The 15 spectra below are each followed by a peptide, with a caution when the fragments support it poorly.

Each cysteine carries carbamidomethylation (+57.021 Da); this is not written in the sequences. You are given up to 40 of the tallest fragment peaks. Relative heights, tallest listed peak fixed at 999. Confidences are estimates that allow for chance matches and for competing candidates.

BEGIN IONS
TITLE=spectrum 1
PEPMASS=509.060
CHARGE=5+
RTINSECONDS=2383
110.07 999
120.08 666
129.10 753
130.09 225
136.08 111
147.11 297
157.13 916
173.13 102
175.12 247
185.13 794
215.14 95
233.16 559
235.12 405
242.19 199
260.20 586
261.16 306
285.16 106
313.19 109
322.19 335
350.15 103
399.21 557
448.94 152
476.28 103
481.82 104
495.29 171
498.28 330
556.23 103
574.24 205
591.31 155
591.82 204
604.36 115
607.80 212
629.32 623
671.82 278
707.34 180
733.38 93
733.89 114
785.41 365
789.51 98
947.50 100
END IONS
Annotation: 110.07 is immonium H, 120.08 is immonium F, 129.10 is y1-H2O, 130.09 is y1-NH3, 147.11 is y1, 235.12 is b2, 242.19 is y2-H2O, 260.20 is y2, 285.16 is int IGN, 350.15 is b3, 476.28 is y4, 556.23 is b5-H2O, 574.24 is b5, 591.31 is y10²⁺, 604.36 is y5, 671.82 is b12-H2O²⁺, 733.38 is y13²⁺, 733.89 is y13²⁺+i, 947.50 is y8
Peptide call: HPDSHQ[Deamidated]LFIGNLPHEVDKSELK, probability 45% / HPDSHQLFIGN[Deamidated]LPHEVDKSELK, probability 25% / HPDSHQLFIGNLPHEVDKSELK selected as M+1, probability 15%
Source protein: Ras GTPase-activating protein-binding protein 1 (G3BP1, Q13283)

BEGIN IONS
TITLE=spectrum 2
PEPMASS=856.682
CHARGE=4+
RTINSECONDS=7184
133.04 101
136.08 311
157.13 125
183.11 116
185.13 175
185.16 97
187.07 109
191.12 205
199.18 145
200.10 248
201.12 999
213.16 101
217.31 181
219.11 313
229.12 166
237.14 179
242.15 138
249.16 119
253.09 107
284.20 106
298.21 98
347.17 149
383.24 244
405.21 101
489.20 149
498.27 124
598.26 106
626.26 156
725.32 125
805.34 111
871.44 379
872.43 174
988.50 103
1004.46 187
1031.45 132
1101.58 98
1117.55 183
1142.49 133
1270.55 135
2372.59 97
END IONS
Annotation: 133.04 is immonium C(cam), 136.08 is immonium Y, 157.13 is int AL-CO, 185.13 is int AL, 185.16 is int LV-CO, 187.07 is int GE, 191.12 is int AF-CO, 200.10 is int AQ, 201.12 is a2, 213.16 is int LV, 219.11 is int AF, 229.12 is b2, 237.14 is int HV, 242.15 is int LQ, 253.09 is int DH, 284.20 is int ALV, 298.21 is int LIA, 347.17 is int FAQ, 383.24 is y3, 405.21 is int QYL, 489.20 is int PFED, 498.27 is y4, 626.26 is int PFEDH, 725.32 is int PFEDHV, 805.34 is b7, 871.44 is y7, 1004.46 is b9, 1031.45 is y8, 1117.55 is b10, 1142.49 is y9-NH3, 1270.55 is y10-NH3
Peptide call: DLGEENFKALVLIAFAQYLQQCPFEDHVK selected as M+1, probability 85% / another sequence or form, probability 15%
Source protein: Albumin (ALB, P02768); Order taken from the database: D1-L2, G3-F7, K8-A9, V11-Q21, P23-E25, H27-K29

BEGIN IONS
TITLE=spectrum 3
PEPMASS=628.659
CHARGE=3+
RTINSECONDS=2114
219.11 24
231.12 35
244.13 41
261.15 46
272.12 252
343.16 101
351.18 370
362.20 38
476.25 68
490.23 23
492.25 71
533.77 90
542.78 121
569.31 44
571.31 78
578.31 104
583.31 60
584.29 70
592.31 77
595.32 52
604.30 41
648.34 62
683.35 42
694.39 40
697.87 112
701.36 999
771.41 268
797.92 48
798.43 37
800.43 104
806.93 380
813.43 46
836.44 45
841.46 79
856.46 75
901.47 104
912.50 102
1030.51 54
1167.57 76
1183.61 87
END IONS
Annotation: 219.11 is int AF, 244.13 is a3, 261.15 is y3, 272.12 is b3, 343.16 is b4, 351.18 is y7²⁺, 362.20 is y4, 476.25 is y5, 490.23 is b5, 492.25 is b9²⁺, 533.77 is b10-H2O²⁺, 542.78 is b10²⁺, 571.31 is y16³⁺, 583.31 is b11-H2O²⁺, 584.29 is y11²⁺, 592.31 is b11²⁺, 604.30 is y6, 648.34 is y12²⁺, 683.35 is y7-H2O, 697.87 is y13²⁺, 701.36 is y7, 771.41 is y14²⁺, 797.92 is y15-H2O²⁺, 800.43 is y8, 806.93 is y15²⁺, 836.44 is b8-H2O, 856.46 is y16²⁺, 901.47 is y9, 1030.51 is y10, 1167.57 is y11, 1183.61 is b11
Peptide call: GDVAFVKHQ[Deamidated]TVPQNTGGK, probability 99%
Source protein: Serotransferrin (TF, P02787); Order taken from the database: G1-D2, G16-K18

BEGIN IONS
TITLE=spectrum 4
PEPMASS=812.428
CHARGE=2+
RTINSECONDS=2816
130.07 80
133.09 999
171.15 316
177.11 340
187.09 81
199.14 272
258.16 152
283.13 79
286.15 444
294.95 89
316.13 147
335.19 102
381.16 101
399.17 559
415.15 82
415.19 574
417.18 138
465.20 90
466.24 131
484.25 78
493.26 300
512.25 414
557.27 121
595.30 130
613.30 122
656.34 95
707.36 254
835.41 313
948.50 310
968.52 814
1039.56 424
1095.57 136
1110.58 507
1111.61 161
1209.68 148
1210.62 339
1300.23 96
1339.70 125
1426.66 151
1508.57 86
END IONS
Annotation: 258.16 is a2, 286.15 is b2, 415.19 is b3, 656.34 is b6, 968.52 is y7, 1039.56 is y8, 1110.58 is y9
Peptide call: VWEVAAPYIEKYR, probability 90%
Source protein: Histidine ammonia-lyase (HAL, P42357); Order taken from the database: V1-W2, P7-R13

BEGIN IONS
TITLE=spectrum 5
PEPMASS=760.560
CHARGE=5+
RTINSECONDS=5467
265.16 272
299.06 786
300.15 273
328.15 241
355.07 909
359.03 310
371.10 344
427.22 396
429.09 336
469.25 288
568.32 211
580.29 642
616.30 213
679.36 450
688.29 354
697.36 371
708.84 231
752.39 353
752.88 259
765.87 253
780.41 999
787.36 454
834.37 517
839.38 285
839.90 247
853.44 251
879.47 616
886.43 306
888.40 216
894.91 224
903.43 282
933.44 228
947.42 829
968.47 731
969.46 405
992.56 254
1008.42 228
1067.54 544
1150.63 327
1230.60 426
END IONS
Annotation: 300.15 is a3, 328.15 is b3, 427.22 is b4, 469.25 is y4, 568.32 is y5, 688.29 is b6, 697.36 is y6, 708.84 is y12²⁺, 765.87 is y13²⁺, 787.36 is b7, 834.37 is b15²⁺, 853.44 is y8, 886.43 is b8, 894.91 is y15-NH3²⁺, 903.43 is y15²⁺, 947.42 is b17²⁺, 968.47 is y9, 1067.54 is y10, 1230.60 is y11
Peptide call: TPEVTCVVVDVSHEDPEVQFNWYVDGVEVHNAK selected as M+1, probability 85% / another sequence or form, probability 15%
Source protein: Immunoglobulin heavy constant gamma 2 (IGHG2, P01859); Order taken from the database: T1-E3, T5-C6, V9-D15, P16-E17, Q19-F20, G26-V27, H30-K33

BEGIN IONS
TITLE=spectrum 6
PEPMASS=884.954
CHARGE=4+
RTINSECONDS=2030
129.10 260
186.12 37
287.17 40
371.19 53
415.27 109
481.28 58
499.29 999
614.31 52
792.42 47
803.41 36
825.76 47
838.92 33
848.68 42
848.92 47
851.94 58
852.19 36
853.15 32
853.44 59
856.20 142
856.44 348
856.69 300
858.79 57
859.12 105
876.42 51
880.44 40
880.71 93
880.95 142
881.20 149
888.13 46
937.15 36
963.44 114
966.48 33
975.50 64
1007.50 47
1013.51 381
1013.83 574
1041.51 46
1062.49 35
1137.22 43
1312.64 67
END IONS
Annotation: 129.10 is y1-H2O, 186.12 is int GK, 287.17 is b3, 415.27 is b4, 481.28 is y5-H2O, 499.29 is y5, 614.31 is y6, 803.41 is b14²⁺, 825.76 is b23³⁺, 858.79 is b24³⁺, 859.12 is b24³⁺+i, 876.42 is y8, 880.44 is precursor-H2O⁴⁺, 880.71 is precursor-NH3⁴⁺, 880.95 is precursor-NH3⁴⁺+i, 881.20 is precursor-NH3⁴⁺+2i, 963.44 is y9, 966.48 is y19²⁺, 1013.51 is b28³⁺, 1041.51 is y29³⁺, 1062.49 is y10
Peptide call: KTGKPMINLYTDKDTGKPKGEATVSFDDPPSAK, probability 90%
Source protein: TATA-binding protein-associated factor 2N (TAF15, Q92804); Order taken from the database: K1-G3, P5-D14, T15-T23, F26-D27, P29-K33

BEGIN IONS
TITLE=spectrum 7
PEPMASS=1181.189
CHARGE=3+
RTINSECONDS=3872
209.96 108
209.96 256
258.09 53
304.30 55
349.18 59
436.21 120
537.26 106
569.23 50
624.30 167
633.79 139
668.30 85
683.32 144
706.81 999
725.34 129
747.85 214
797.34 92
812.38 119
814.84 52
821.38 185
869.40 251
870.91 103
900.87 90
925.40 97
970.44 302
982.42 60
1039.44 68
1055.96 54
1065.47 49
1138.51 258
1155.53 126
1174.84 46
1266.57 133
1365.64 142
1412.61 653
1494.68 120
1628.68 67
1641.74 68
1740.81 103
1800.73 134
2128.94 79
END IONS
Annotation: 258.09 is int PC, 349.18 is y3, 436.21 is y4, 537.26 is y5, 569.23 is b5, 624.30 is y6, 633.79 is b12²⁺, 668.30 is b6, 683.32 is b13²⁺, 706.81 is y14²⁺, 725.34 is y7, 747.85 is b14²⁺, 797.34 is b7, 812.38 is y8, 814.84 is y16²⁺, 821.38 is b15²⁺, 869.40 is y9, 870.91 is b16²⁺, 900.87 is y18²⁺, 925.40 is b8, 970.44 is y10, 982.42 is b9, 1039.44 is b10, 1055.96 is b20-H2O²⁺, 1138.51 is b11, 1155.53 is y12, 1174.84 is precursor-H2O³⁺, 1266.57 is b12, 1365.64 is b13, 1412.61 is y14, 1494.68 is b14, 1628.68 is y16, 1641.74 is b15, 1740.81 is b16, 1800.73 is y18, 2128.94 is b20
Peptide call: SEQSHVEQGGVQVEFVGDSEPCGQTGSTSTSSSR selected as M+1, probability 90%
Source protein: MORC family CW-type zinc finger protein 3 (MORC3, Q14149); Order taken from the database: S1-H5, G17-D18, S19-E20, P21-C22, G23-Q24, S32-R34

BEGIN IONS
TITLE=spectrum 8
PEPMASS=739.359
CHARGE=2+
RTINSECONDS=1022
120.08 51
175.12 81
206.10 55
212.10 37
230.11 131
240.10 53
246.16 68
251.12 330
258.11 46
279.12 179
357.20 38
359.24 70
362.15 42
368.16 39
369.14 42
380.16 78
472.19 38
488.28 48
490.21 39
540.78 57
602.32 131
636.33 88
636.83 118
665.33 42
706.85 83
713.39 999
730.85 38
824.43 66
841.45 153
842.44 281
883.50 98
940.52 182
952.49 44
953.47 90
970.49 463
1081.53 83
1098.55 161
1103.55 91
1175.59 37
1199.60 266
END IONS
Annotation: 120.08 is immonium F, 175.12 is y1, 212.10 is int TQ-H2O, 230.11 is int TQ, 246.16 is y2, 251.12 is a2, 258.11 is int QQ[Deamidated], 279.12 is b2, 357.20 is y6²⁺, 359.24 is y3, 362.15 is b3-H2O, 380.16 is b3, 488.28 is y4, 490.21 is b4-H2O, 540.78 is y9-H2O²⁺, 713.39 is y6, 730.85 is precursor-NH3²⁺, 824.43 is y7-H2O, 842.44 is y7, 952.49 is y8-H2O, 953.47 is y8-NH3, 970.49 is y8, 1081.53 is y9-NH3, 1098.55 is y9, 1199.60 is y10
Peptide call: MFTQQQ[Deamidated]PQELAR, probability 65% / MFTQQ[Deamidated]QPQELAR, probability 30%
Localization is not certain.
Source protein: BTB/POZ domain-containing protein KCTD12 (KCTD12, Q96CX2)

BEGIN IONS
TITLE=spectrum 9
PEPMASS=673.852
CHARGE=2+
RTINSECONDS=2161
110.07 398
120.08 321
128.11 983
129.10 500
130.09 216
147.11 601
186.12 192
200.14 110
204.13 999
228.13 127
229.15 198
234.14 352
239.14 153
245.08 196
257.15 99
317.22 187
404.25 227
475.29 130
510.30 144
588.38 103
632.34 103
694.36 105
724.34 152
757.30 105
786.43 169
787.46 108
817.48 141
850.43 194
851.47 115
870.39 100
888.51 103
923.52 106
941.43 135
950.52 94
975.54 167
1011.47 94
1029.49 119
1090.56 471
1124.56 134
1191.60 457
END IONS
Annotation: 110.07 is immonium H, 128.11 is a1, 129.10 is y1-H2O, 130.09 is y1-NH3, 147.11 is y1, 229.15 is a2, 234.14 is y2, 239.14 is b2-H2O, 257.15 is b2, 510.30 is y4, 888.51 is y8, 975.54 is y9, 1090.56 is y10, 1191.60 is y11
Peptide call: [Acetyl]-ITDSAGHILYSK, probability 99%
Source protein: Transmembrane emp24 domain-containing protein 10 (TMED10, P49755); Order taken from the database: A5-I8, L9-Y10

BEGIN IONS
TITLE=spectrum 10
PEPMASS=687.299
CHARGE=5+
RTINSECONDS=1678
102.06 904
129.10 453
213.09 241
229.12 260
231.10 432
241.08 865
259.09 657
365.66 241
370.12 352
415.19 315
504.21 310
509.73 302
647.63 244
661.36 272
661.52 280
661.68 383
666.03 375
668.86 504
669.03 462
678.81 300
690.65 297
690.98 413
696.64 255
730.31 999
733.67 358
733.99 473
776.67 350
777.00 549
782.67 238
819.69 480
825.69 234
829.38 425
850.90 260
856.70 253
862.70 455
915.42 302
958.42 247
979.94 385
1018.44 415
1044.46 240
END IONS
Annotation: 102.06 is immonium E, 129.10 is y1-H2O, 365.66 is b6²⁺, 415.19 is b7²⁺, 504.21 is b4, 696.64 is y16³⁺, 730.31 is b6, 782.67 is y18³⁺, 825.69 is y19³⁺, 829.38 is b7, 850.90 is y13²⁺, 915.42 is y14²⁺, 958.42 is b8, 979.94 is y15²⁺, 1044.46 is y16²⁺
Peptide call: MKDEPEVEEEEEEEEEEEKEKEEHEKK, probability 90%
Source protein: Kanadaptin (SLC4A1AP, Q9BWU0); Order taken from the database: M1-E4, P5-E6, E15-K27

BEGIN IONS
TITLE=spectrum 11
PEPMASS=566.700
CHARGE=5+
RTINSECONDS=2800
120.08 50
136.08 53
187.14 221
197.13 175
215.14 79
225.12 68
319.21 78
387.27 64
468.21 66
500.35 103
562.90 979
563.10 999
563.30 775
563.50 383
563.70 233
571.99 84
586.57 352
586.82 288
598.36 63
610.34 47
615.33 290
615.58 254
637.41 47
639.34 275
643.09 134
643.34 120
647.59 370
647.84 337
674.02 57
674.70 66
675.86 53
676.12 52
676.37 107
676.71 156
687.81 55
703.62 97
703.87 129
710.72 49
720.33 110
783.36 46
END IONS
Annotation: 136.08 is immonium Y, 215.14 is a2, 225.12 is b2-H2O, 319.21 is y5²⁺, 387.27 is y3, 500.35 is y4, 563.10 is precursor-H2O⁵⁺, 563.30 is precursor-H2O⁵⁺+i, 563.50 is precursor-H2O⁵⁺+2i, 563.70 is precursor-H2O⁵⁺+3i, 571.99 is y14³⁺, 598.36 is y10²⁺, 610.34 is y15³⁺, 637.41 is y5, 639.34 is y16³⁺, 710.72 is y18³⁺, 783.36 is b7-H2O
Peptide call: Q[Deamidated]LEDGRTLSDYNIQKESTLHLVLR, probability 30% / QLEDGRTLSDYN[Deamidated]IQKESTLHLVLR, probability 25% / QLEDGRTLSDYNIQ[Deamidated]KESTLHLVLR, probability 20% / QLEDGRTLSDYNIQKESTLHLVLR selected as M+1, probability 15%

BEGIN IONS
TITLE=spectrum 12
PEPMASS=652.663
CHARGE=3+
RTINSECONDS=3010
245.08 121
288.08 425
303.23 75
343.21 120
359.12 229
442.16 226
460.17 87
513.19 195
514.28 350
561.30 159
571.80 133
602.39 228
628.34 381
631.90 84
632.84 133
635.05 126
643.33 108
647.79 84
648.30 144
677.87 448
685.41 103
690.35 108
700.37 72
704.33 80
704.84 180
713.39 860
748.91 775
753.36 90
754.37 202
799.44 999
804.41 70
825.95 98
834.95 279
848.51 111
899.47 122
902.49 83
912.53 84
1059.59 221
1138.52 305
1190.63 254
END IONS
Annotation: 288.08 is b2, 343.21 is y6²⁺, 359.12 is b3, 442.16 is b4-H2O, 460.17 is b4, 513.19 is b5-H2O, 514.28 is y9²⁺, 571.80 is y10²⁺, 628.34 is y11²⁺, 677.87 is y12²⁺, 685.41 is y6, 713.39 is y13²⁺, 748.91 is y14²⁺, 799.44 is y15²⁺, 825.95 is y16-H2O²⁺, 834.95 is y16²⁺, 899.47 is y17²⁺
Peptide call: [Carbamyl]-DEATAAVIDLNDRPIGSR, probability 99%
Source protein: RNA-binding protein 12 (RBM12, Q9NTZ6); Order taken from the database: L10-D12, R13-R18

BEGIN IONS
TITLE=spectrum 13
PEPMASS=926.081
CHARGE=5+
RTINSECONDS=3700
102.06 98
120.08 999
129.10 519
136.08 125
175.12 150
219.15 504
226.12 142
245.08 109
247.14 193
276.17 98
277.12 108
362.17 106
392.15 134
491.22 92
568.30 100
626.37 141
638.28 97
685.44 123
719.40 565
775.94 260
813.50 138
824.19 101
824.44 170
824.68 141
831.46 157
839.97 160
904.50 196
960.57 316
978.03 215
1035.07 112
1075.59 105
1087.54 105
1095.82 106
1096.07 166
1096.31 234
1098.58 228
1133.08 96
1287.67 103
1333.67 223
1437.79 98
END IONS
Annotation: 102.06 is immonium E, 120.08 is immonium F, 136.08 is immonium Y, 175.12 is y1, 219.15 is a2, 226.12 is int PQ, 245.08 is int DE, 247.14 is b2, 276.17 is int FK, 277.12 is int EF, 362.17 is b3, 392.15 is int FDE, 491.22 is b4, 568.30 is int PLVEE, 626.37 is y10²⁺, 638.28 is b5, 685.44 is y6, 719.40 is y12²⁺, 775.94 is y13²⁺, 813.50 is y7, 831.46 is y14-NH3²⁺, 839.97 is y14²⁺, 904.50 is y15²⁺, 960.57 is y8, 978.03 is y16²⁺, 1075.59 is b9, 1098.58 is y27³⁺, 1287.67 is y32³⁺, 1333.67 is b11, 1437.79 is y12
Peptide call: VFDEFKPLVEEPQN[Deamidated]LIKQNCELFEQLGEYKFQNALLVR, probability 20% / VFDEFKPLVEEPQNLIKQN[Deamidated]CELFEQLGEYKFQNALLVR, probability 20% / VFDEFKPLVEEPQNLIKQNCELFEQLGEYKFQNALLVR selected as M+1, probability 15% / VFDEFKPLVEEPQNLIKQ[Deamidated]NCELFEQLGEYKFQNALLVR, probability 15% / another sequence or form, probability 30%

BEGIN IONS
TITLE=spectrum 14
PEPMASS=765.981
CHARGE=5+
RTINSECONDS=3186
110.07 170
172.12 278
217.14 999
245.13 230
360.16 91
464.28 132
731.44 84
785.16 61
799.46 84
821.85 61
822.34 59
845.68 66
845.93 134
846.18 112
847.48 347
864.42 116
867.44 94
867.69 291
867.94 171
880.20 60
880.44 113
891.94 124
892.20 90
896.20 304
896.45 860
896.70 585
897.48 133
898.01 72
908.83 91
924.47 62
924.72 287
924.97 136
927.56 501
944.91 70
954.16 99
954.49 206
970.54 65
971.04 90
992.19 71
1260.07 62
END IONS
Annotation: 110.07 is immonium H, 217.14 is a2, 245.13 is b2, 360.16 is b3, 464.28 is y8²⁺, 731.44 is y6, 847.48 is y15²⁺, 927.56 is y8, 954.16 is y25³⁺, 954.49 is y25³⁺+i, 970.54 is y17²⁺, 971.04 is y17²⁺+i
Peptide call: MLDSGADYLHLDVM[Oxidation]DGHFVPNITFGHPVVESLRK, probability 60% / another sequence or form, probability 40%

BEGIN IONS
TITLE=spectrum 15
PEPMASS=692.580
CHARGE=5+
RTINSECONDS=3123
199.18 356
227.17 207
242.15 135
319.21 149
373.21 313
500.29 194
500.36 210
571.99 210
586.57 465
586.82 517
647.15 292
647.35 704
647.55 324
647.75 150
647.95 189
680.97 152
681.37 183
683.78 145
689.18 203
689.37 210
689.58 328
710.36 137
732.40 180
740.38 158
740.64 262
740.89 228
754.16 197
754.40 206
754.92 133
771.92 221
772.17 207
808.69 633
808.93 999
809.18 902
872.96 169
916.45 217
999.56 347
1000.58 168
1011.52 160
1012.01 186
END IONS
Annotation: 199.18 is a2, 227.17 is b2, 319.21 is y5²⁺, 500.36 is y4, 571.99 is y14³⁺, 586.82 is b11²⁺, 647.15 is y28⁵⁺, 647.35 is y28⁵⁺+i, 647.55 is y28⁵⁺+2i, 647.75 is y28⁵⁺+3i, 872.96 is b16²⁺, 1000.58 is b9, 1011.52 is b18²⁺
Peptide call: LIFAGKQLEDGRTLSDYNIQKESTLHLVLR selected as M+1, probability 50% / LIFAGKQLEDGRTLSDYN[Deamidated]IQKESTLHLVLR, probability 5% / another sequence or form, probability 45%
The extra dalton could be deamidation or an isotope peak.

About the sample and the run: The sample derives from Homo sapiens. The sample was digested using trypsin. Fragmentation type: HCD.